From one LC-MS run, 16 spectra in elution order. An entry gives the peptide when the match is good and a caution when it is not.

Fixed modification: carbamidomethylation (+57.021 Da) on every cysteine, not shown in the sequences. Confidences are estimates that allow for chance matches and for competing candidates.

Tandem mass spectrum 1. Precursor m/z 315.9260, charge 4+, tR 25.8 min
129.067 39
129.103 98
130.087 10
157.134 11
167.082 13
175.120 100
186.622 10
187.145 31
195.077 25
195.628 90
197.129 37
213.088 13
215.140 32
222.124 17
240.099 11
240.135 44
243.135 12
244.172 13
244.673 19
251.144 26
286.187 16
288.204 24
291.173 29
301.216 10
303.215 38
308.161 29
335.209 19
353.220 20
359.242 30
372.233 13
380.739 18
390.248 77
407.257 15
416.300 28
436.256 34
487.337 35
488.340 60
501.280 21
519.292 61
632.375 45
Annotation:
175.120 → y1
186.622 → y3-H2O++
195.628 → y3++
215.140 → int EL-CO
243.135 → int EL
251.144 → y4-H2O++
286.187 → y2-NH3
303.215 → y2
380.739 → y6++
390.248 → y3
436.256 → y7-H2O++
501.280 → y4-H2O
519.292 → y4
632.375 → y5
Plausible peptides:
  EELEKLESKR - 99%
Modifications: none; Bonds covered: 6 of 9; Source protein: Kinesin-like protein KIF16B (KIF16B, Q96L93); Position in protein: 604-613; Order not shown by the fragments: E1-E4

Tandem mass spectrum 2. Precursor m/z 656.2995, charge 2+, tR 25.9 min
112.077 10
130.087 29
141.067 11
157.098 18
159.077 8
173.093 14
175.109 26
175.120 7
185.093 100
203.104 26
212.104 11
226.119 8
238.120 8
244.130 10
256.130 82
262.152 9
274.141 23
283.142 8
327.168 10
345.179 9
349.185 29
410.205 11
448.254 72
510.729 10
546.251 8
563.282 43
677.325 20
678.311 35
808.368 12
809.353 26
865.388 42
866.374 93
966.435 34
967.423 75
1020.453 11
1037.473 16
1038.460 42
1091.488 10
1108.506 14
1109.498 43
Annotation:
141.067 → int TG-H2O
159.077 → int TG
173.093 → int TA
175.109 → a2
175.120 → y1
185.093 → b2-H2O
203.104 → b2
226.119 → int TAA-H2O
244.130 → int TAA
256.130 → b3-H2O
262.152 → y2
274.141 → b3
327.168 → b4-H2O
345.179 → b4
349.185 → y3
448.254 → y4
510.729 → y10-H2O++
546.251 → y5-NH3
563.282 → y5
678.311 → y6
809.353 → y7
866.374 → y8
967.423 → y9
1020.453 → y10-H2O
1038.460 → y10
1091.488 → y11-H2O
1109.498 → y11
Plausible peptides:
  TTAATGMN[Deamidated]DVSSR - 99%
Modifications: deamidation on N8; Bonds covered: 11 of 12; Source protein: Kinesin-like protein KIF16B (KIF16B, Q96L93); Position in protein: 210-222; Order not shown by the fragments: none

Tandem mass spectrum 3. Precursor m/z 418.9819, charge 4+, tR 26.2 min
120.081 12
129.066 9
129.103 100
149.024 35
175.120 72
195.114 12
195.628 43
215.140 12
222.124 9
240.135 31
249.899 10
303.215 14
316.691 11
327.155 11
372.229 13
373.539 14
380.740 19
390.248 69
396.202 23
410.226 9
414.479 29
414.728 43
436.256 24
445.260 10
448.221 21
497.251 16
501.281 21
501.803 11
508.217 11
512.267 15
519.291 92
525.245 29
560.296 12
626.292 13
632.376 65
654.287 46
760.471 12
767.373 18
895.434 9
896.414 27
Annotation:
175.120 → y1
195.628 → y3++
303.215 → y2
316.691 → y5++
327.155 → b5-H2O++
380.740 → y6++
390.248 → y3
396.202 → b3-NH3
414.479 → precursor-H2O++++
414.728 → precursor-NH3++++
436.256 → y7-H2O++
445.260 → y7++
448.221 → b7-H2O++
501.281 → y4-H2O
501.803 → y8++
512.267 → b8-H2O++
519.291 → y4
525.245 → b4-NH3
632.376 → y5
654.287 → b5-NH3
760.471 → y6
767.373 → b6-NH3
895.434 → b7-H2O
896.414 → b7-NH3
Plausible peptides:
  QQREELEKLESKR - 99%
Modifications: none; Bonds covered: 8 of 12; Source protein: Kinesin-like protein KIF16B (KIF16B, Q96L93); Position in protein: 601-613; Order not shown by the fragments: Q1-E5

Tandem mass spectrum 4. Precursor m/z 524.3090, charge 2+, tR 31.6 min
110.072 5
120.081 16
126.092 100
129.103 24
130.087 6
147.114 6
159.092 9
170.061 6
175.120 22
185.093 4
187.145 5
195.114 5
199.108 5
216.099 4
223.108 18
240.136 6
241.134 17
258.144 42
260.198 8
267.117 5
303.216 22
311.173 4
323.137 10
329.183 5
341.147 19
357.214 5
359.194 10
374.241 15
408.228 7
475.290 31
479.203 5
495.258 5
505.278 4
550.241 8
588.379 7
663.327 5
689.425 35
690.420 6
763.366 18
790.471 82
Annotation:
129.103 → y1-H2O
130.087 → y1-NH3
147.114 → y1
216.099 → int TN
240.136 → b2-H2O
258.144 → b2
260.198 → y2
311.173 → int ITN-H2O
329.183 → int ITN
357.214 → y3-NH3
359.194 → b3
374.241 → y3
475.290 → y4
588.379 → y5
689.425 → y6
790.471 → y7
Plausible peptides:
  [Acetyl]-SKTTITNLK - 98%
Modifications: acetylation on the N-terminus; Bonds covered: 7 of 8; Source protein: Kinesin-like protein KIF16B (KIF16B, Q96L93); Position in protein: 31-39; Order not shown by the fragments: S1-K2

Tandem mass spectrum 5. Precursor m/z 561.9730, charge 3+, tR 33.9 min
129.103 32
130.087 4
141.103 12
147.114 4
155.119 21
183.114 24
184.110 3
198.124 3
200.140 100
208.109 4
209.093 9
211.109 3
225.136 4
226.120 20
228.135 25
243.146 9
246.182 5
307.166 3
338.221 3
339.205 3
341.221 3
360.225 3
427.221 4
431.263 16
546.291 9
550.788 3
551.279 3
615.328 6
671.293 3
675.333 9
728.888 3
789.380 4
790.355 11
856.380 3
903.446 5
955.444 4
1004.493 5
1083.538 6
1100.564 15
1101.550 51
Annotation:
129.103 → y1-H2O
130.087 → y1-NH3
147.114 → y1
200.140 → a2
211.109 → b2-NH3
228.135 → b2
243.146 → int NK
246.182 → y2
341.221 → b3
360.225 → y3
427.221 → int PTIN[Deamidated]
431.263 → y4
546.291 → y5
551.279 → y10++
615.328 → y11++
671.293 → int PTIN[Deamidated]ED
675.333 → y6
728.888 → y13++
790.355 → y7
903.446 → y8
1004.493 → y9
1083.538 → y10-H2O
1101.550 → y10
Plausible peptides:
  NIINKPTIN[Deamidated]EDANVK - 99%
Modifications: deamidation on N9; Bonds covered: 13 of 14; Source protein: Kinesin-like protein KIF16B (KIF16B, Q96L93); Position in protein: 357-371; Order not shown by the fragments: N1-I2

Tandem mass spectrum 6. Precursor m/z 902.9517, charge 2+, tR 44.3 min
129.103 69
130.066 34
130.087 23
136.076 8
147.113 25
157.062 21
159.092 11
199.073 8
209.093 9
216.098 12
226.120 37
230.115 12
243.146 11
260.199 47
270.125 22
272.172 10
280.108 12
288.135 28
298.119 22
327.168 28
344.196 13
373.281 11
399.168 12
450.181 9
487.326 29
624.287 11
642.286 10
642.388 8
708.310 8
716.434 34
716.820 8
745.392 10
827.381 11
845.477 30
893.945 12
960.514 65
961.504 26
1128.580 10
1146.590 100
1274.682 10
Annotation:
129.103 → y1-H2O
130.087 → y1-NH3
147.113 → y1
159.092 → imm. W
216.098 → int TN
230.115 → int TQ
243.146 → int NK
260.199 → y2
288.135 → a2
298.119 → b2-H2O
344.196 → int TNK
373.281 → y3
399.168 → b3-H2O
487.326 → y4
642.286 → b5-NH3
708.310 → b11-NH3++
716.434 → y6
716.820 → b11++
745.392 → y12++
827.381 → b6-H2O
845.477 → y7
893.945 → precursor-H2O++
960.514 → y8
1128.580 → y9-H2O
1146.590 → y9
1274.682 → y10
Plausible peptides:
  EWTNKWN[Deamidated]ETQNILK - 99%
Modifications: deamidation on N7; Bonds covered: 10 of 13; Source protein: Kinesin-like protein KIF16B (KIF16B, Q96L93); Position in protein: 421-434; Order not shown by the fragments: E1-W2, T3-N4, T9-Q10

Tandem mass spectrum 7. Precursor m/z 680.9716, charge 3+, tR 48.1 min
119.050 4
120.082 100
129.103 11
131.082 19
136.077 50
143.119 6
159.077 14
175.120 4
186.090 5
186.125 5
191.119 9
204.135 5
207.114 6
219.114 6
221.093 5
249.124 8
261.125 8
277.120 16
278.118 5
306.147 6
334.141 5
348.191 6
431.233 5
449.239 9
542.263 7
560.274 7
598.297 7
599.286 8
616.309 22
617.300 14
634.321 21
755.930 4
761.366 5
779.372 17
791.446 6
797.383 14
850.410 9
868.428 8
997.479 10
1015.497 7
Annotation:
120.082 → imm. F
129.103 → y1-H2O
131.082 → int TG-CO
136.077 → imm. Y
159.077 → int TG
186.090 → int QG
186.125 → y2-H2O
191.119 → a2
204.135 → y2
219.114 → b2
221.093 → int GY
348.191 → y4
431.233 → y5-H2O
449.239 → y5
560.274 → y6-NH3
616.309 → y7-H2O
617.300 → y7-NH3
634.321 → y7
779.372 → y8-H2O
797.383 → y8
850.410 → y9-H2O
868.428 → y9
997.479 → y10-H2O
1015.497 → y10
Plausible peptides:
  AFQGYN[Deamidated]ACIFAYGQTGSGK - 45%
  AFQ[Deamidated]GYNACIFAYGQTGSGK - 25%
  AFQGYNACIFAYGQTGSGK selected as M+1 - 20%
Source protein: Kinesin-like protein KIF13A (KIF13A, Q9H1H9); Position in protein: 90-108

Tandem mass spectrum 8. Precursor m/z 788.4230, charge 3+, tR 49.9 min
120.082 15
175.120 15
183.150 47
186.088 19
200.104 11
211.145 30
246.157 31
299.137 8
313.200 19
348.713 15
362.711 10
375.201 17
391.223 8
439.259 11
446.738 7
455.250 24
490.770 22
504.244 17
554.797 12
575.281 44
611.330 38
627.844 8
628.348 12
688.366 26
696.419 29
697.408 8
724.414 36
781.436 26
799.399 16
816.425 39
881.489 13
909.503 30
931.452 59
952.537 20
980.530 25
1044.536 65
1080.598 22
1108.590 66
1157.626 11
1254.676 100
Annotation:
175.120 → y1
183.150 → int PI-CO
186.088 → int GQ
200.104 → int QA
211.145 → int PI
246.157 → y2
299.137 → int PSN
313.200 → b3
362.711 → b7++
375.201 → y3
391.223 → b8++
439.259 → int PIID
446.738 → b9-NH3++
455.250 → b9++
490.770 → b10++
504.244 → y4
554.797 → b11++
575.281 → y5
611.330 → b6
627.844 → y11++
628.348 → y11++ M+1
688.366 → y6
696.419 → a7
724.414 → b7
781.436 → b8
799.399 → y7-NH3
816.425 → y7
909.503 → b9
931.452 → y8
952.537 → a10
980.530 → b10
1044.536 → y9
1080.598 → a11
1108.590 → b11
1157.626 → y10
1254.676 → y11
Plausible peptides:
  VGRPSNIGQAQPIIDQLAEEAR selected as M+1 - 90%
Modifications: none; Bonds covered: 17 of 21; Source protein: Poly(U)-binding-splicing factor PUF60 (PUF60, Q9UHX1); Position in protein: 202-223; Order not shown by the fragments: V1-R3, P4-N6

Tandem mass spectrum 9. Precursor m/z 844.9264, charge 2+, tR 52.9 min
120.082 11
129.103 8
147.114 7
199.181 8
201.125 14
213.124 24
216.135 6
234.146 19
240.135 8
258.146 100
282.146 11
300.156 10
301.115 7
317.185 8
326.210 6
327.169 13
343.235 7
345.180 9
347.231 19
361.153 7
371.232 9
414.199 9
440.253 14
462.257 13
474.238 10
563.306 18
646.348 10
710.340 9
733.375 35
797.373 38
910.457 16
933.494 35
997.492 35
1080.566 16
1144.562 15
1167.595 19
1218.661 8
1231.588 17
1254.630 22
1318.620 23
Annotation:
120.082 → imm. F
129.103 → y1-H2O
147.114 → y1
201.125 → int LS
216.135 → y2-H2O
234.146 → y2
240.135 → b3-H2O
258.146 → b3
343.235 → a4
347.231 → y3
371.232 → b4
440.253 → b5-H2O
462.257 → y4
563.306 → y5
710.340 → y6
733.375 → y7-CH4SO
797.373 → y7
910.457 → y8
933.494 → y9-CH4SO
997.492 → y9
1080.566 → y10-CH4SO
1144.562 → y10
1167.595 → y11-CH4SO
1231.588 → y11
1254.630 → y12-CH4SO
1318.620 → y12
Plausible peptides:
  SGLLSSFSLSM[Oxidation]TDLSK - 99%
Modifications: oxidation on M11; Bonds covered: 13 of 15; Source protein: Kinesin-like protein KIF16B (KIF16B, Q96L93); Position in protein: 566-581; Order not shown by the fragments: S1-L3

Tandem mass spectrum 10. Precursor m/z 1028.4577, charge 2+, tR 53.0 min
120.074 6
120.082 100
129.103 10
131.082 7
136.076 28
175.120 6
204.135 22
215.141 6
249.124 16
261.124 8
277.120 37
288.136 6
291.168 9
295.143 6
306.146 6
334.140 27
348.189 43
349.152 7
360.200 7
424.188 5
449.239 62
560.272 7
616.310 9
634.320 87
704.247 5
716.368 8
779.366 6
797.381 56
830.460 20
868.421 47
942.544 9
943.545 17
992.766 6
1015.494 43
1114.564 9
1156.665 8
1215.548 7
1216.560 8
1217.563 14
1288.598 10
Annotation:
120.082 → imm. F
129.103 → y1-H2O
136.076 → imm. Y
204.135 → y2
249.124 → int FE-CO
277.120 → int FE
291.168 → y3
334.140 → int FEG
348.189 → y4
349.152 → int YGQ
449.239 → y5
560.272 → y6-NH3
616.310 → y7-H2O
634.320 → y7
779.366 → y8-H2O
797.381 → y8
868.421 → y9
1015.494 → y10
1288.598 → y12
Plausible peptides:
  AFEGFN[Deamidated]TCLFAYGQTGSGK - 85%
  something unlisted - 15%
Modifications: deamidation on N6; Bonds covered: 9 of 18; Source protein: Kinesin-like protein KIF14 (KIF14, Q15058); Position in protein: 435-453; Order not shown by the fragments: A1-T7, C8-L9, G13-Q14, G18-K19

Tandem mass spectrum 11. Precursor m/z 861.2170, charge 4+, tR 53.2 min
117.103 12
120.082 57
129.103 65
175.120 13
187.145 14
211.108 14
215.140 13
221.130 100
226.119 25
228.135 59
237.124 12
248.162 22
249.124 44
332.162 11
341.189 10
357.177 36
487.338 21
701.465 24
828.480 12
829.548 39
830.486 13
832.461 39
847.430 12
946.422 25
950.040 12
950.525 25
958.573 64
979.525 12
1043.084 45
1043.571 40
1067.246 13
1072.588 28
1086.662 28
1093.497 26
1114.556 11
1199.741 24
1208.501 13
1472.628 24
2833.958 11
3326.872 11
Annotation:
129.103 → y1-H2O
211.108 → b2-NH3
228.135 → b2
357.177 → b3
487.338 → y4
701.465 → y6
828.480 → y14++
950.040 → y16++
958.573 → y8
1043.084 → y17++
1086.662 → y9
1199.741 → y10
Plausible peptides:
  VQELTKEWTNKWNETQNILKEQTLALRK - 90%
Modifications: none; Bonds covered: 10 of 27; Source protein: Kinesin-like protein KIF16B (KIF16B, Q96L93); Position in protein: 415-442; Order not shown by the fragments: V1-Q2, L4-K11, N13-E14, T15-I18, E21-Q22, T23-L24, A25-K28

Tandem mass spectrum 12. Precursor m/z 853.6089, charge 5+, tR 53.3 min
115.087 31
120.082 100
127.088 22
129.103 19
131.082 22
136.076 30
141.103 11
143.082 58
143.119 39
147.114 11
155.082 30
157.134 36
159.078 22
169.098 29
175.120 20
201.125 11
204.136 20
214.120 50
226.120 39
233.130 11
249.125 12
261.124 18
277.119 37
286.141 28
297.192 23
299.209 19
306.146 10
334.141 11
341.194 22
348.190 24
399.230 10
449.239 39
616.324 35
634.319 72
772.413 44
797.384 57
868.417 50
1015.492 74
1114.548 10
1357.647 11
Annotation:
120.082 → imm. F
129.103 → y1-H2O
136.076 → imm. Y
147.114 → y1
204.136 → y2
286.141 → int LDG
348.190 → y4
449.239 → y5
634.319 → y7
797.384 → y8
868.417 → y9
1015.492 → y10
Plausible peptides:
  VFPPGSGQDEVFEEIAMLVQSALDGYPVCIFAYGQTGSGK - 60%
  something unlisted - 40%

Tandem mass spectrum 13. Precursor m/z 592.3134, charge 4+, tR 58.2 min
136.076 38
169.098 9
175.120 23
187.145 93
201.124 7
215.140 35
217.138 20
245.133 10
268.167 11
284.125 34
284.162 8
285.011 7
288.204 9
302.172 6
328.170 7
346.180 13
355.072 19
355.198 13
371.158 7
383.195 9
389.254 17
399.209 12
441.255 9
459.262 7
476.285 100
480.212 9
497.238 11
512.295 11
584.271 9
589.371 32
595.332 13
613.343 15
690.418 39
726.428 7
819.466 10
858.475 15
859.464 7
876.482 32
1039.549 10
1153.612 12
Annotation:
136.076 → imm. Y
169.098 → int PA
175.120 → y1
187.145 → a2
201.124 → int IS
215.140 → b2
217.138 → int IM-CO
245.133 → int IM
284.125 → int PAD
284.162 → int TIS-H2O
288.204 → y2
302.172 → int TIS
328.170 → b3-H2O
346.180 → b3
371.158 → int SPAD
383.195 → int PADV
389.254 → y3
441.255 → b4-H2O
459.262 → b4
476.285 → y4
497.238 → int PADVN
512.295 → b5-H2O
589.371 → y5
613.343 → b6-H2O
690.418 → y6
726.428 → b7-H2O
819.466 → y7
858.475 → y8-H2O
859.464 → y8-NH3
876.482 → y8
1039.549 → y9
Plausible peptides:
  TIMIATISPADVNYGETLSTLR - 99%
Modifications: none; Bonds covered: 12 of 21; Source protein: Kinesin-like protein KIF16B (KIF16B, Q96L93); Position in protein: 329-350; Order not shown by the fragments: T1-I2, A5-N13

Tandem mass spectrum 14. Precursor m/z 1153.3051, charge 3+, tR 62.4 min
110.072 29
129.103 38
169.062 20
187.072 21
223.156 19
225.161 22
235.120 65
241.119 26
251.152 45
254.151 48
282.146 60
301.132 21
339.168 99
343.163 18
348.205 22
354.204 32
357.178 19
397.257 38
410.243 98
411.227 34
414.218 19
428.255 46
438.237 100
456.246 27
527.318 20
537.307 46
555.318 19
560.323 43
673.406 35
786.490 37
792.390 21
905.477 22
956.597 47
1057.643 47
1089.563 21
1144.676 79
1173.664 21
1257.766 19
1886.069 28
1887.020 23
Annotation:
110.072 → imm. H
129.103 → y1-H2O
169.062 → b2-H2O
187.072 → b2
223.156 → int HL-CO
235.120 → int PH
251.152 → int HL
282.146 → b3-H2O
301.132 → int YH
339.168 → b4-H2O
348.205 → int LPH
357.178 → b4
397.257 → y3
414.218 → int LYH
428.255 → a5
438.237 → b5-H2O
456.246 → b5
527.318 → a6
537.307 → b6-H2O
555.318 → b6
560.323 → y4
673.406 → y5
786.490 → y6
956.597 → y8
1057.643 → y9
1144.676 → y10
1173.664 → y21++
1257.766 → y11
Plausible peptides:
  EGIGVVLDSELPHLIGIDDDLLSTGIILYHLK - 90%
Modifications: none; Bonds covered: 13 of 31; Source protein: Kinesin-like protein KIF16B (KIF16B, Q96L93); Position in protein: 443-474; Order not shown by the fragments: E1-G2, I3-G4, L7-L11, P12-L21, G25-I26, H30-K32

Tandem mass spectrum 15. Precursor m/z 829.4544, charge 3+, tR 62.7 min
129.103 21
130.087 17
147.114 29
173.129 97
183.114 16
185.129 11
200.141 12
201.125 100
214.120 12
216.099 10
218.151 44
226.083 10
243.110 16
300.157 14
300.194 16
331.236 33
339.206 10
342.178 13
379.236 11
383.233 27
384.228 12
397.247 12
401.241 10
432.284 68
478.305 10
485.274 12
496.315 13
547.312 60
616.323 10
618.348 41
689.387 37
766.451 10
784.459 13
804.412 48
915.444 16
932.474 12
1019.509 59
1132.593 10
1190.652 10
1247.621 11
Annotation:
129.103 → y1-H2O
130.087 → y1-NH3
147.114 → y1
173.129 → a2
183.114 → b2-H2O
185.129 → int AL
200.141 → y2-H2O
201.125 → b2
214.120 → int NV
216.099 → int SQ
218.151 → y2
300.157 → int LAD
300.194 → b3
331.236 → y3
383.233 → b4-H2O
384.228 → int LGNV
401.241 → b4
432.284 → y4
496.315 → b5-H2O
547.312 → y5
618.348 → y6
689.387 → y7
766.451 → b8-H2O
784.459 → b8
804.412 → y8
915.444 → y9-NH3
932.474 → y9
1019.509 → y10
1132.593 → y11
1247.621 → y12
Plausible peptides:
  SLVTLGNVISALADLSQDAAN[Deamidated]TLAK - 99%
Modifications: deamidation on N21; Bonds covered: 16 of 24; Source protein: Kinesin-like protein KIF16B (KIF16B, Q96L93); Position in protein: 278-302; Order not shown by the fragments: S1-L2, L5-V8, I9-A13

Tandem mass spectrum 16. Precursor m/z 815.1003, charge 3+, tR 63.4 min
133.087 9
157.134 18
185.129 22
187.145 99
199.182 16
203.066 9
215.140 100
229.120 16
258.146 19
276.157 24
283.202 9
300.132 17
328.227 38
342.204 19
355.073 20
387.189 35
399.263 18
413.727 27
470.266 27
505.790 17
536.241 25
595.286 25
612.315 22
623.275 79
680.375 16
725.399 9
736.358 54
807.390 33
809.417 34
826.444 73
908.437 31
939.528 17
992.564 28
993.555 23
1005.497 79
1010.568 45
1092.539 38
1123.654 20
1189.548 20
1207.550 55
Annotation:
157.134 → int LA-CO
185.129 → int LA
187.145 → a2
203.066 → int DS
215.140 → b2
229.120 → int LD
258.146 → y2-H2O
276.157 → y2
300.132 → int QGN
328.227 → b3
342.204 → int LLD
387.189 → y3-H2O
399.263 → b4
470.266 → int PTALS
536.241 → y4
623.275 → y5
680.375 → b7-H2O
736.358 → y6
807.390 → y7
826.444 → b8
908.437 → y8
939.528 → b9
992.564 → b10-H2O
1005.497 → y9
1010.568 → b10
1092.539 → y10
1123.654 → b11
1189.548 → y11-H2O
1207.550 → y11
Plausible peptides:
  TLLAQGNQIALLDSPTALSMEEK - 99%
Modifications: none; Bonds covered: 16 of 22; Source protein: Kinesin-like protein KIF16B (KIF16B, Q96L93); Position in protein: 385-407; Order not shown by the fragments: T1-L2, Q5-Q8, M20-E21, E22-K23

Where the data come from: The analysed material came from Homo sapiens. Digest: trypsin. The peptide ions were fragmented by HCD.